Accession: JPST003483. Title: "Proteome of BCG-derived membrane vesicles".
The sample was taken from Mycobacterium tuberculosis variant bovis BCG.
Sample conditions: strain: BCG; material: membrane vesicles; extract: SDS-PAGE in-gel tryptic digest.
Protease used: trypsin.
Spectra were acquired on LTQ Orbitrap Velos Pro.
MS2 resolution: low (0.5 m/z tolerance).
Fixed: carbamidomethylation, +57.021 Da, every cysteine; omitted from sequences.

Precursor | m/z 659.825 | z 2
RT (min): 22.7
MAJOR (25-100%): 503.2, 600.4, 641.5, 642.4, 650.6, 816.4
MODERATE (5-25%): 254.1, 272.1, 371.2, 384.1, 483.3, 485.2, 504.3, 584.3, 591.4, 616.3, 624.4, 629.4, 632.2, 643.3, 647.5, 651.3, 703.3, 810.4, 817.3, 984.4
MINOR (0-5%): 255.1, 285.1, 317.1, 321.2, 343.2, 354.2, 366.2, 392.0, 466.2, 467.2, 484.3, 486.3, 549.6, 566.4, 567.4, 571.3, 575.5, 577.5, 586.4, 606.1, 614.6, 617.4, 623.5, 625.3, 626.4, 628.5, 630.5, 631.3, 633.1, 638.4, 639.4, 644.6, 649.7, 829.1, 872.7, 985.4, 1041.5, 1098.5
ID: ASMRGEALPAGGTT
Posterior probability: 99%
Calculated mass: 1317.6347 Da; Bonds covered: 8 of 13; Source protein: PspA protein (pspA, P9WHP5); Taxon: Mycobacterium tuberculosis; Termini: one end was not made by the enzyme; Order not fixed by the main ion series: S2-G5, L8-A10
Assignments: 272.1 -> b3-H2O, 317.1 -> y4-H2O, 485.2 -> b5-H2O or y6-H2O, 503.2 -> y6 or b5, 600.4 -> b13++, 616.3 -> y7, 617.4 -> y7 isotope, 624.4 -> y13++, 632.2 -> b6, 633.1 -> b6 isotope, 650.6 -> p-H2O++, 703.3 -> b7, 816.4 -> y9, 817.3 -> y9 isotope, 984.4 -> b10, 985.4 -> b10 isotope, 1041.5 -> b11, 1098.5 -> b12